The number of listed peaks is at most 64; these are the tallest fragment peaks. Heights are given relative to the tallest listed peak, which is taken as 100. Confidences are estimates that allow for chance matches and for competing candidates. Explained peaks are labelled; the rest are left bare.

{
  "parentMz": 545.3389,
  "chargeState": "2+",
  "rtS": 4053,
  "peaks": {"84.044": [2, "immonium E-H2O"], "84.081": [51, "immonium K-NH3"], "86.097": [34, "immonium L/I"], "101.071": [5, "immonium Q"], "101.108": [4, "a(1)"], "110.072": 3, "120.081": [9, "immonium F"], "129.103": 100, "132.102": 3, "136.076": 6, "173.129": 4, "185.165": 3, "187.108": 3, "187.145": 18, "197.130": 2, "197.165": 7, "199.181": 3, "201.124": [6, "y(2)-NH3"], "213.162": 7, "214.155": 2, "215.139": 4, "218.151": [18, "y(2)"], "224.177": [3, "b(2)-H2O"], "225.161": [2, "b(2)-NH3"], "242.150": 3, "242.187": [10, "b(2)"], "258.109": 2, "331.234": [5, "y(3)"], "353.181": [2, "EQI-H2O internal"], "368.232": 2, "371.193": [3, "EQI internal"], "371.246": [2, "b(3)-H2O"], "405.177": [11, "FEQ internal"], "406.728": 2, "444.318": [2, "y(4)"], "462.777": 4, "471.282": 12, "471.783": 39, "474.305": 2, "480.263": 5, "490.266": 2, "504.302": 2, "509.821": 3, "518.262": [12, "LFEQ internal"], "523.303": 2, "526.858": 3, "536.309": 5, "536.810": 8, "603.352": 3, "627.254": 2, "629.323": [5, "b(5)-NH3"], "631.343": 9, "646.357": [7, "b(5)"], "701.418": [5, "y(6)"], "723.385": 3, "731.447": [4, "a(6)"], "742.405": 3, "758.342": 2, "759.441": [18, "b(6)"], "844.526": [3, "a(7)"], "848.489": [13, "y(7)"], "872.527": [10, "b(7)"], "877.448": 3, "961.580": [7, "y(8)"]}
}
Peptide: KLFEQILKA
Chance of being right: 99%
Modified residues: none; Monoisotopic mass: 1088.6594 Da; Precursor error: +3.5 ppm; Bonds covered: 6 of 8; Neutral mass: 1088.663 Da

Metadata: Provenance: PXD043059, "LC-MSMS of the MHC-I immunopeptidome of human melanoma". Sample origin: Homo sapiens. Conditions of this sample: extract: MHC class I immunoprecipitated peptides. No enzymatic digestion preceded the measurement of these peptides. Acquired on orbitrap.